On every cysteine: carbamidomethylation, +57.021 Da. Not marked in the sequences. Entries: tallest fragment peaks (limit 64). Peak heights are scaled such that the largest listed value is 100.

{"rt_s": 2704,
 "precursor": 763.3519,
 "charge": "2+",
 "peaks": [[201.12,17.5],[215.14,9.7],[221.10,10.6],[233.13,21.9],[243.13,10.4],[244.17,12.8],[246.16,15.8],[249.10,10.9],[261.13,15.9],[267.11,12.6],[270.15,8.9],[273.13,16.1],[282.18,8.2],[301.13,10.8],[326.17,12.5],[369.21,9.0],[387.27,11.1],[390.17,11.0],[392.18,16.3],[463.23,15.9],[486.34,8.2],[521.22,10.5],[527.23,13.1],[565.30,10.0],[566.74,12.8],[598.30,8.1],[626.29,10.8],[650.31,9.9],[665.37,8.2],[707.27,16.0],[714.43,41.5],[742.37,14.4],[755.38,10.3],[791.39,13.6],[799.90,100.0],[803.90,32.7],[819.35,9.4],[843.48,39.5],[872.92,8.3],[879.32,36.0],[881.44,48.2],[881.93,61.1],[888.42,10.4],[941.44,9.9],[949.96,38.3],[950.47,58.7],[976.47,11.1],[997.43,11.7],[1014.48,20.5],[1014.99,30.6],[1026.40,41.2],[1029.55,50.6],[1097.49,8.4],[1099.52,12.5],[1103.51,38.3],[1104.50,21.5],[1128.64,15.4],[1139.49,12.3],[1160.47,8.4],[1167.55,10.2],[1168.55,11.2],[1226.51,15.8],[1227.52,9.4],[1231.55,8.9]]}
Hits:
- VSLSLFGDADCDAR [90%]
Chemical formula: C63H100N18O24S
Calculated mass: 1524.6879 Da
Cleavages seen: 7 of 13
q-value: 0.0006
Protein: Venom protease-like (LOC113513548, A0A6J1WGW6)
Position in protein: 297-310
Measured neutral mass: 1524.689 Da
Residues whose order the peaks leave open: V1-L3, G7-D8, A9-D10, C11-D12, A13-R14
Interpreted peaks: y2 = 246.16, y4 = 521.22, y6 = 707.27, y8 = 879.32, y9 = 1026.40, y10 = 1139.49, y11 = 1226.51, b3-H2O = 282.18, b4-H2O = 369.21

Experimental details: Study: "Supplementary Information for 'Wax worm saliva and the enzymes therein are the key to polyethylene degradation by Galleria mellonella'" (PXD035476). The material is from Galleria mellonella. Sample conditions: material: saliva; time: larva; medium: beeswax. For digestion, trypsin was used. What were the spectra measured on? Q Exactive HF.